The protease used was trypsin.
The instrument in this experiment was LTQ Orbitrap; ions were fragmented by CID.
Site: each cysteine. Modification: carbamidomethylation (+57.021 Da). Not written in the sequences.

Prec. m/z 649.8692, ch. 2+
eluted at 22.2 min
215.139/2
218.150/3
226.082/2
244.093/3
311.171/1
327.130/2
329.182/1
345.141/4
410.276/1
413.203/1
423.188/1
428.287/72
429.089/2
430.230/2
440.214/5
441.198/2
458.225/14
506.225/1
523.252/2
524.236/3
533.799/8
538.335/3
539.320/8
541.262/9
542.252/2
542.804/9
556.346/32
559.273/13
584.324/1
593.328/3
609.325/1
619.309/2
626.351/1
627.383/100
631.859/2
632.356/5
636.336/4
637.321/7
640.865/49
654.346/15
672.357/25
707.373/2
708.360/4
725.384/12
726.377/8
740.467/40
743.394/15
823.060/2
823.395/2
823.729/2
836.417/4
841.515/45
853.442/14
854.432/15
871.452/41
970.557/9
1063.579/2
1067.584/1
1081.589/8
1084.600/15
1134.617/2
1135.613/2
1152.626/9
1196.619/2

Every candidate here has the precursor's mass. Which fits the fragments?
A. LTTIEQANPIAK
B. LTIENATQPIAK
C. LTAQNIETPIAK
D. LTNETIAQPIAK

D.

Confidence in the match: 99%
Peaks accounted for:
- b2, 215.139
- y2, 218.150
- int. NE-H2O, 226.082
- int. NE, 244.093
- b3-H2O, 311.171
- int. TNE-H2O, 327.130
- b3, 329.182
- int. TNE, 345.141
- y4-H2O, 410.276
- y4, 428.287
- a4, 430.230
- b4-H2O, 440.214
- b4-NH3, 441.198
- b4, 458.225
- y10-H2O(2+), 533.799
- y5-NH3, 539.320
- b5-H2O, 541.262
- b5-NH3, 542.252
- y10(2+), 542.804
- y5, 556.346
- b5, 559.273
- y11-H2O(2+), 584.324
- y11(2+), 593.328
- y6, 627.383
- parent-H2O(2+), 640.865
- b6-H2O, 654.346
- b6, 672.357
- b7-H2O, 725.384
- y7, 740.467
- b7, 743.394
- y8, 841.515
- b8-H2O, 853.442
- b8-NH3, 854.432
- b8, 871.452
- y9, 970.557
- b10-H2O, 1063.579
- y10-NH3, 1067.584
- b10, 1081.589
- y10, 1084.600
- b11-H2O, 1134.617
- b11-H2O isotope, 1135.613
- b11, 1152.626